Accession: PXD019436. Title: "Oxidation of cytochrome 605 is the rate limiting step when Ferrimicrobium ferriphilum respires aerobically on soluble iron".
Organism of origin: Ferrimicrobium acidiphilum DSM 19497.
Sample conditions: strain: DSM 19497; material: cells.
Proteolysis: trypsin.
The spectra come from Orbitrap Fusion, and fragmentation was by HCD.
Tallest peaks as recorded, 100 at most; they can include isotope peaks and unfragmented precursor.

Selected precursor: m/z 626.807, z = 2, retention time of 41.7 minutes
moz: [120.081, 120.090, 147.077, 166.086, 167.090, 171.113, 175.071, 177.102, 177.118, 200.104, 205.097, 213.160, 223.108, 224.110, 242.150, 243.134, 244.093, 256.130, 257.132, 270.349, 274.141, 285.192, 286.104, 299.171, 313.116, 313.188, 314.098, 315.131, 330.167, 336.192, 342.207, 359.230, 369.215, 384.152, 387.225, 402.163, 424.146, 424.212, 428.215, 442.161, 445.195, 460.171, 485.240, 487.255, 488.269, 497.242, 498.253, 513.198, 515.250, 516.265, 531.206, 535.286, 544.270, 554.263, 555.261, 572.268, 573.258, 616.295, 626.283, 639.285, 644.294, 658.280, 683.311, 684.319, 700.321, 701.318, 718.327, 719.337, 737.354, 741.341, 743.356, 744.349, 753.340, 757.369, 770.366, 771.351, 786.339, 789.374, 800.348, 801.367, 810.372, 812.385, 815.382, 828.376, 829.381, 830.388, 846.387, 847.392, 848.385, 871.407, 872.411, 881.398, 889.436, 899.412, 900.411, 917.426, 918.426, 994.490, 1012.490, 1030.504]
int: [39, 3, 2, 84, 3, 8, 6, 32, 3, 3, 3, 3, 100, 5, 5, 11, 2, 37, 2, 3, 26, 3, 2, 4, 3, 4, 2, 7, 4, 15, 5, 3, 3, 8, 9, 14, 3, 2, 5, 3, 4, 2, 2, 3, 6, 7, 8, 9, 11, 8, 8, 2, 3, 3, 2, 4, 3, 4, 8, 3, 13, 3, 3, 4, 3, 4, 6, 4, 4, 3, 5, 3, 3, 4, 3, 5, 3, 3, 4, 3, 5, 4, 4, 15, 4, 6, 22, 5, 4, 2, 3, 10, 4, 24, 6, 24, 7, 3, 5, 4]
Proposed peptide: SSVLESDAGALGF - 99%
Formula: C54H85N13O21; Backbone bonds with an ion: 10 of 12; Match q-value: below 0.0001; Source protein: Lipoprotein LpqB (FEAC_15560, A0A0D8FWJ0); Position in protein: 341-353; Organism: Ferrimicrobium acidiphilum; Residues whose order the peaks leave open: S6-D7
Fragment annotation: y1 at 166.086, y2 at 223.108, y3 at 336.192, y6 at 535.286, y8 at 737.354, b2 at 175.071, b3 at 274.141, b4 at 387.225, b5 at 516.265, b7 at 718.327, b8 at 789.374, b9 at 846.387, b10 at 917.426, b11 at 1030.504, y2-H2O at 205.097, y9-H2O at 848.385, b3-H2O at 256.130, b4-H2O at 369.215, b5-H2O at 498.253, b7-H2O at 700.321, b8-H2O at 771.351, b9-H2O at 828.376, b10-H2O at 899.412, b11-H2O at 1012.490, a2 at 147.077, a4 at 359.230, a5 at 488.269, int(LG) at 171.113, int(AGA) at 200.104, int(VL) at 213.160, int(GAL) at 242.150, int(LE) at 243.134, int(DAG) at 244.093, int(GALG) at 299.171, int(AGAL) at 313.188, int(DAGA) at 315.131, int(LES) at 330.167, int(LESD) at 445.195, Imm-F at 120.081, y1 13C at 167.090, y2 13C at 224.110, b3-H2O 13C at 257.132, b7 13C at 719.337, b9-H2O 13C at 829.381, b9 13C at 847.392, b10-H2O 13C at 900.411, b10 13C at 918.426